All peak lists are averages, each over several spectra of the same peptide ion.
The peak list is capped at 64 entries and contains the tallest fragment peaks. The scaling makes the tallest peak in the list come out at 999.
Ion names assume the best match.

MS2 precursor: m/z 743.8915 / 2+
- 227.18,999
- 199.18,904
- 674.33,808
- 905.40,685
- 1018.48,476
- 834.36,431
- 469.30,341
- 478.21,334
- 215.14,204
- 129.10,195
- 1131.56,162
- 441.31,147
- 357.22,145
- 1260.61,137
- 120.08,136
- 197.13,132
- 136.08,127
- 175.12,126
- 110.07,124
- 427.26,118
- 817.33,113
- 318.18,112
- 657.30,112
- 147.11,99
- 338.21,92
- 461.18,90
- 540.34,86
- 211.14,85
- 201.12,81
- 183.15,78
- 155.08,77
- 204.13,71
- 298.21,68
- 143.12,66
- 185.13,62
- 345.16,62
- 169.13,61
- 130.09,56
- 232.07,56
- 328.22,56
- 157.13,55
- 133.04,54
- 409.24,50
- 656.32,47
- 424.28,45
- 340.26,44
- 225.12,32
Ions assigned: 147.11 = y1 | 204.13 = y2 | 318.18 = y3 | 478.21 = y4 | 674.33 = y6 | 834.36 = y7 | 905.40 = y8 | 1018.48 = y9 | 1131.56 = y10 | 1260.61 = y11 | 227.18 = b2 | 469.30 = b4 | 129.10 = y1-H2O | 130.09 = y1-NH3 | 461.18 = y4-NH3 | 657.30 = y6-NH3 | 817.33 = y7-NH3 | 338.21 = b3-H2O | 199.18 = a2 | 328.22 = a3 | 441.31 = a4 | 157.13 = internal IA-CO | 169.13 = internal PV-CO | 185.13 = internal IA | 197.13 = internal PV | 232.07 = internal AC[+57.0215] | 298.21 = internal IIA | 345.16 = internal IAC[+57.0215] | 427.26 = internal EIIA | 133.04 = C(cam) immonium
Top hit: LLEIIAC[+57.0215]PVC[+57.0215]NGK (very high)
Mods: carbamidomethylation on C7 and carbamidomethylation on C10
Bond coverage: 10 of 12
From protein: UPF0434 protein YcaR (ycaR, P0AAZ7)

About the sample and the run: The origin of the sample is Escherichia coli. The method of fragmentation was HCD.